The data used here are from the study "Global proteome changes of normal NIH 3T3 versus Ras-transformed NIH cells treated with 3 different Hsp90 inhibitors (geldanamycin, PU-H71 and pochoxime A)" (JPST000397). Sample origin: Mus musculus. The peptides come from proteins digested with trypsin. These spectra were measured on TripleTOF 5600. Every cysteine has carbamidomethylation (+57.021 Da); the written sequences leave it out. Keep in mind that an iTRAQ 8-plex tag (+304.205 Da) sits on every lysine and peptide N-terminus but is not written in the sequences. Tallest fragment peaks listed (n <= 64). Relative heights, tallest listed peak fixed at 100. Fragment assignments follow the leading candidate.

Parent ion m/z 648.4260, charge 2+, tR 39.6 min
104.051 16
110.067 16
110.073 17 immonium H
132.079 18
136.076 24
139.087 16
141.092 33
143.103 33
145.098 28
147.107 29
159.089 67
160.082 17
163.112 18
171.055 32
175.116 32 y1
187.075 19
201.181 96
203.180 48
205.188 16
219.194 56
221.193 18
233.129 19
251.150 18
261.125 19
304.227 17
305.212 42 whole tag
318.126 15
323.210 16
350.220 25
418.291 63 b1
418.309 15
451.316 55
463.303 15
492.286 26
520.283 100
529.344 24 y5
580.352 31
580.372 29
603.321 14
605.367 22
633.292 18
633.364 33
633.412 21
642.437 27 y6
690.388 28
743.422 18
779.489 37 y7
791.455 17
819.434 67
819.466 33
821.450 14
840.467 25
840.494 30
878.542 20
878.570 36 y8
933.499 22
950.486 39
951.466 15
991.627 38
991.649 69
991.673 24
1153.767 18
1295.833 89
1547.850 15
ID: LVHIIGALR
Probability: 0.90
Formula: C53[13C]7H106N17[15N]O13
Share of listed intensity explained: 14%
Bond coverage: 5 of 8
Taxon: Mus musculus
Order taken from the database: I5-L8